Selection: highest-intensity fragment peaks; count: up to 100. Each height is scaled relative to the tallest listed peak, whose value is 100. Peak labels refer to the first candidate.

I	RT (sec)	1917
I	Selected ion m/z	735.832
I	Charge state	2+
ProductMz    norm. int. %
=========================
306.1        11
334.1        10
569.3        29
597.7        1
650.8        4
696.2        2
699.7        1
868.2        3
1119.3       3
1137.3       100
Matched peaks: a2 = 306.1, b2 = 334.1, y11^2+ = 569.3, y12^2+ = 650.8, y6 = 696.2, y8 = 868.2, y11-H2O = 1119.3, y11 = 1137.3
Best candidate: [+57.0215]-IYPGDGDTNYNGK
Match probability: 40%

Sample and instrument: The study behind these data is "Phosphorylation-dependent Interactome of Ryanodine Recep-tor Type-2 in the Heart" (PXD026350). The sample derives from Mus musculus. Digestion was done with trypsin. Fragmentation was carried out by CID, with LTQ Orbitrap Discovery as the instrument. Low-resolution MS/MS; allow 0.5 m/z on fragment masses.